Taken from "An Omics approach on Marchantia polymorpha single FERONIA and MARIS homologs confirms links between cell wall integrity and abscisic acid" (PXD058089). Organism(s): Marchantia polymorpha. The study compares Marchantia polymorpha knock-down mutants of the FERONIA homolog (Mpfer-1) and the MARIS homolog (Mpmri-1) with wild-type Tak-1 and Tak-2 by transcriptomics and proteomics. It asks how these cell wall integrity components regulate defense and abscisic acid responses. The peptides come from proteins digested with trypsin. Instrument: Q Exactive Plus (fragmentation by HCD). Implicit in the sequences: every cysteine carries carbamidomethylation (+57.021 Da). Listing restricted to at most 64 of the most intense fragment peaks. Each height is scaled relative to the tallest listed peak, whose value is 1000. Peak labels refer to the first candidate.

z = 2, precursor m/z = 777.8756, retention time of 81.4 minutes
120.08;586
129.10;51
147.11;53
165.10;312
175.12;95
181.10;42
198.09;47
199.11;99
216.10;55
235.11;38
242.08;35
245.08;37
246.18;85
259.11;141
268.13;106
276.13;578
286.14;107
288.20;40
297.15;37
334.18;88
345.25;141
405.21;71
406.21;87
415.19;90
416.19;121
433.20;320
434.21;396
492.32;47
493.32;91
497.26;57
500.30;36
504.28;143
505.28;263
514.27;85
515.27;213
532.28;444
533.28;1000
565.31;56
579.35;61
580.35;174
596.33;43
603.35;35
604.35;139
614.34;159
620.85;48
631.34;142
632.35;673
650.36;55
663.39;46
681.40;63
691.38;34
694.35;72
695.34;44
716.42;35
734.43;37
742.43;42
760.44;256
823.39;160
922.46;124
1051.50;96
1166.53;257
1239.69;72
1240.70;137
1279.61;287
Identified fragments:
y1+ 175.12
y2+ 288.20
y4+ 565.31
y5+ 694.35
y6+ 823.39
y7+ 922.46
y8+ 1051.50
y9+ 1166.53
y10+ 1279.61
b2+ 276.13
y11-H2O++ 695.34
b2-NH3+ 259.11
immonium F 120.08
Shortlist:
1) FQIDEVEENYLR (prob. 99%)
Molecular formula: C69H103N17O24; Calculated monoisotopic mass: 1553.7362 Da; Matched intensity: 26%; Bond coverage: 9 of 11; Observed mass: 1553.737 Da; Order not fixed by the main ion series: F1-Q2, N9-Y10